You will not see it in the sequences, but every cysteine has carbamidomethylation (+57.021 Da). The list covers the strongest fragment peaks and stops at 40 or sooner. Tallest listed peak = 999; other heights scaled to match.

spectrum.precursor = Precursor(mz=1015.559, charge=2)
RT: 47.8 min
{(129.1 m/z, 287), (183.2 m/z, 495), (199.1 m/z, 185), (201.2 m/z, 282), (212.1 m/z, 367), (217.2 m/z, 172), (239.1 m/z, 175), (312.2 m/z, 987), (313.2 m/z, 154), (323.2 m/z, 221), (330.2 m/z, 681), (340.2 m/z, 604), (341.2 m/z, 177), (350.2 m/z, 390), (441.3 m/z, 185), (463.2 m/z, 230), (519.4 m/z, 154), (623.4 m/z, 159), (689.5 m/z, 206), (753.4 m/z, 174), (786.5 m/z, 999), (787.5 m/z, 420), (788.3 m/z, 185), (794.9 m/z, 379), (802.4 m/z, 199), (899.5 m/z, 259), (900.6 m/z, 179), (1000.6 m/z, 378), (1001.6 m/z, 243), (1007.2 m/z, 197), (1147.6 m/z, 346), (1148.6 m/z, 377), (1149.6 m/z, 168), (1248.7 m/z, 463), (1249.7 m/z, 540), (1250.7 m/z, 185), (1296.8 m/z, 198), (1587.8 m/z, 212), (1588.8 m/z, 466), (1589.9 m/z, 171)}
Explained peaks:
b(2)-H2O: 183.2
b(2): 201.2
b(3)-H2O: 312.2
b(3): 330.2
y(4): 463.2
y(6): 689.5
y(7): 786.5
y(7) isotope: 787.5
y(14) 2+: 794.9
y(8): 899.5
y(8) isotope: 900.6
y(9): 1000.6
y(9) isotope: 1001.6
y(10): 1147.6
y(11): 1248.7
y(14): 1587.8
Proposed peptide: LSEIPNKTFTLPLIAGCR (99%)
Mods: only the fixed ones; Calculated monoisotopic mass: 2029.1030 Da; Matched intensity: 53%; Bonds covered: 10 of 17; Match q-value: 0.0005; Neutral mass: 2029.103 Da

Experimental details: The sample was sourced from Flavobacterium sp. 316. The sample: strain: DSM2064 (UW101); treatment: phosphate replete; dose: 1.4 mM KH2PO4; medium: Minimal A medium with glucose. The proteins had been digested by trypsin. Recorded on Orbitrap Fusion ETD. Fragment tolerance: 0.5 m/z.